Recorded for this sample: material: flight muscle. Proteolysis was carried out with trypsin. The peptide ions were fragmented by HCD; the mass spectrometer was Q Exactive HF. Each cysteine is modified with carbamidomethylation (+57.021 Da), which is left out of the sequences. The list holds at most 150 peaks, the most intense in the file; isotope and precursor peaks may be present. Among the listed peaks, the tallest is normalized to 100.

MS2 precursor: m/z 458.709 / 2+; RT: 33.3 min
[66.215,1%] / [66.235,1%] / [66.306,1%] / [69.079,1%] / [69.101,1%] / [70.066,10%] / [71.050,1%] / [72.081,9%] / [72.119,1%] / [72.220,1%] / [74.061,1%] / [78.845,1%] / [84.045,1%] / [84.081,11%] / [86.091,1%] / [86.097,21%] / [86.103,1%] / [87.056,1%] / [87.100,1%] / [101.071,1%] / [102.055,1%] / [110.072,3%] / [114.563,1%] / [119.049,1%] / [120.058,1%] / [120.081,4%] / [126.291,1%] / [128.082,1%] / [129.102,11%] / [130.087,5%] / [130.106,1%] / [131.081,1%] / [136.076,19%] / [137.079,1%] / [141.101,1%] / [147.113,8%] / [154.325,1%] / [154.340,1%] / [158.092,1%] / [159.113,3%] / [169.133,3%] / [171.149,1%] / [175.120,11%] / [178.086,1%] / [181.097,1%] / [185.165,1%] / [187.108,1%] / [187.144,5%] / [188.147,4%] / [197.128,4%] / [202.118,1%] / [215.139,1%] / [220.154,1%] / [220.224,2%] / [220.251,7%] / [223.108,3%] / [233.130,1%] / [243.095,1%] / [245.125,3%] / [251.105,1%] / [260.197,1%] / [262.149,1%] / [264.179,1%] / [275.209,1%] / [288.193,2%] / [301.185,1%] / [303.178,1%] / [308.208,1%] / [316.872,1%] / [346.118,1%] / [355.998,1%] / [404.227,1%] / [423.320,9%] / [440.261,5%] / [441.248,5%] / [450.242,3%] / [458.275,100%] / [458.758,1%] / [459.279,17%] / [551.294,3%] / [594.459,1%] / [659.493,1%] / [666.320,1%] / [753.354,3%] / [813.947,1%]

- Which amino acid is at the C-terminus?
  Arginine, i.e. R.

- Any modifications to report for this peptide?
  None.

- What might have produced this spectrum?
  YSDFTGAR [fairly high]

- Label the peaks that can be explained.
  74.061 imm(T); 120.081 imm(F); 136.076 imm(Y); 137.079 imm(Y) isotope; 158.092 y1-NH3; 175.120 y1; 223.108 a2; 251.105 b2; 303.178 y3; 404.227 y4; 551.294 y5; 666.320 y6; 753.354 y7

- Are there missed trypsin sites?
  It has none.

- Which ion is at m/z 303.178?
  The m/z 303.178 peak is y3, meaning the last 3 residues (GAR), charge 1+.

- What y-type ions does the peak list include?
  y1, y3, y4, y5, y6 and y7.